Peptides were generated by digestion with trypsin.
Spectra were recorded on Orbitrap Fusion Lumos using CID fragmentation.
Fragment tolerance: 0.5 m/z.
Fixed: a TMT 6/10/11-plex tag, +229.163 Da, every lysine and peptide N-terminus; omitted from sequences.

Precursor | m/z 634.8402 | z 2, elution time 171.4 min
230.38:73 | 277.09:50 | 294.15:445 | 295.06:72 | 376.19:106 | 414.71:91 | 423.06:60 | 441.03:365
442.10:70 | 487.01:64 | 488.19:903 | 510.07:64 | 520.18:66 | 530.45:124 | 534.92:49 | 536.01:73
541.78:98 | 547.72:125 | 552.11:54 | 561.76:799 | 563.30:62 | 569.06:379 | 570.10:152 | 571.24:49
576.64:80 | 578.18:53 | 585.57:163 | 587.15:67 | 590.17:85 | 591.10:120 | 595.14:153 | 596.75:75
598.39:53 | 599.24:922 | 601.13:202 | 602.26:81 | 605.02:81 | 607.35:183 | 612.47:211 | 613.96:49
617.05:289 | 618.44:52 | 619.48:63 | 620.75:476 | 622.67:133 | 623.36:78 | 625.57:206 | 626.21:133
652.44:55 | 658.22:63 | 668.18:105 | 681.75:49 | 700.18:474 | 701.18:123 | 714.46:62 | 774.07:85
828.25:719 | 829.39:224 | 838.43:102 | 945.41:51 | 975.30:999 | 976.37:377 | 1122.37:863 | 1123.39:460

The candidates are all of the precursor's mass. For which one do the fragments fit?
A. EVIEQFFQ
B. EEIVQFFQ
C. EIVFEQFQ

B

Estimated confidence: 99%
Ions assigned:
y(3) +FFQ: 441.03
y(4) +Q: 569.06
y(5) +V: 668.18
b(2) +EE: 488.19
b(3) +I: 601.13
b(4) +V: 700.18
b(5) +Q: 828.25
b(6) +F: 975.30
b(7) +F: 1122.37
y(3)-H2O: 423.06
y(4)-NH3: 552.11
p-H2O++: 625.57
y(3) isotope: 442.10
y(4) isotope: 570.10
b(3) isotope: 602.26
b(4) isotope: 701.18
b(5) isotope: 829.39
b(6) isotope: 976.37
b(7) isotope: 1123.39